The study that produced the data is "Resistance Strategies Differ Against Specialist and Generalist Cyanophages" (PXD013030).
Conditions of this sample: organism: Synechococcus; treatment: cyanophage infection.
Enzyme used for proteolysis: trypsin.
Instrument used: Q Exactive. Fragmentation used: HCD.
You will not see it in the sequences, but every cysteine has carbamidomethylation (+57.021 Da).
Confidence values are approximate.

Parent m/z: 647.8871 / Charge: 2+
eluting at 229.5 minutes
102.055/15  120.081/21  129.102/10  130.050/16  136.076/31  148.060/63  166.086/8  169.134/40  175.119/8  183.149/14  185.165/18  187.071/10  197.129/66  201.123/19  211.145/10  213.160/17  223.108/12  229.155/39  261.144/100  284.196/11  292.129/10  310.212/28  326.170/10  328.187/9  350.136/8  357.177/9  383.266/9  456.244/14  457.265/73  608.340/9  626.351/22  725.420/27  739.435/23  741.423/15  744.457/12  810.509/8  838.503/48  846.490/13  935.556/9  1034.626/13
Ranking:
1. IGLVQDLVPVLE (almost certain)
PTMs: none | Theoretical neutral mass: 1293.7544 Da | Intensity explained: 69% | Backbone bonds with an ion: 8 of 11 | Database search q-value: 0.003 | Specificity: one end was not made by the enzyme | Residues whose order the peaks leave open: I1-L3, Q5-D6
Peak identities:
102.055 immonium E
130.050 y1-H2O
148.060 y1
169.134 VP-CO internal
185.165 LV-CO internal
197.129 VP internal
213.160 LV internal
261.144 y2
284.196 b3
310.212 LVP internal
328.187 DLV internal
357.177 QDL internal
383.266 b4
456.244 LVQD internal
457.265 y4
608.340 b6-H2O
626.351 b6
739.435 b7
810.509 a8
838.503 b8
935.556 b9
1034.626 b10